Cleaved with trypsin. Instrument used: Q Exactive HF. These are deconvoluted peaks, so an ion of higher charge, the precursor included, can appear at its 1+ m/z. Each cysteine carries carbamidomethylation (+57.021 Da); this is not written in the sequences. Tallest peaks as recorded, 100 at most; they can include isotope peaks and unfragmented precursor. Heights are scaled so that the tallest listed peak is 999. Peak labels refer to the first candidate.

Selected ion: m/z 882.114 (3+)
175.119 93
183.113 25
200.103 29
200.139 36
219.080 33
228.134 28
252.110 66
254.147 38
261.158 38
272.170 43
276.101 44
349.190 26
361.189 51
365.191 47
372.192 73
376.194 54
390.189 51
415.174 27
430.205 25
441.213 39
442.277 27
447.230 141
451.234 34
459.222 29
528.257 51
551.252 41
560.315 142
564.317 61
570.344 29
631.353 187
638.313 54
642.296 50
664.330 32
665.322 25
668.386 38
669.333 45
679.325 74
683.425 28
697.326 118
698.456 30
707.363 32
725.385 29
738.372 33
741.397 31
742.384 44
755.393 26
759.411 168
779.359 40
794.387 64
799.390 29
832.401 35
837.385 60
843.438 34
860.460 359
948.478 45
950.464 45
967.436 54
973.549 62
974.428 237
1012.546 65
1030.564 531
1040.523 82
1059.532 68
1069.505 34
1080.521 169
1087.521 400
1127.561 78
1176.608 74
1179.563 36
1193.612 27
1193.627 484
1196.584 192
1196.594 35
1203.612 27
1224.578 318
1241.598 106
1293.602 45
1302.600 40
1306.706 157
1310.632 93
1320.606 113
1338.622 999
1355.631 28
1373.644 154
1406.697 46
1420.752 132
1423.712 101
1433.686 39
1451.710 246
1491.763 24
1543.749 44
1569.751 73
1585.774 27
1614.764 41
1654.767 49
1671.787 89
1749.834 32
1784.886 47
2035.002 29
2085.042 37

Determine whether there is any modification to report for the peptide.
Yes, report cyclisation to pyroglutamate on the N-terminus.

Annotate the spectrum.
y1 (175.119), internal QA (200.103), internal NL-CO (200.139), internal NL (228.134), internal HN (252.110), internal FL (261.158), internal NLH (365.191), b3 (372.192), y3 (376.194), internal HYN (415.174), y4-NH3 (430.205), b4-H2O (441.213), y4 (447.230), b4 (459.222), internal HYNL (528.257), y5 (560.315), y6 (631.353), a6 (669.333), b6-H2O (679.325), b6 (697.326), y7-H2O (741.397), y7-NH3 (742.384), y7 (759.411), y8-NH3 (843.438), y8 (860.460), y9 (973.549), b8 (974.428), y10-H2O (1012.546), y10 (1030.564), a9 (1059.532), b9-H2O (1069.505), b9 (1087.521), y11-NH3 (1176.608), y21^2 (1193.612), y11 (1193.627), a10 (1196.584), b10 (1224.578), y12 (1306.706), a11 (1310.632), b11-H2O (1320.606), b11 (1338.622), y13 (1420.752), a12 (1423.712), b12-H2O (1433.686), b12 (1451.710), b13 (1614.764), b14-NH3 (1654.767), b14 (1671.787), b15 (1784.886), b18 (2085.042)

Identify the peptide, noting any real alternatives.
1. (pyro)-QFLSTHYNLHNLYGLTQAIASNR 99%

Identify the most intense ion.
The ion b11 accounts for m/z 1338.622: the first 11 residues (QFLSTHYNLHN), charge 1+.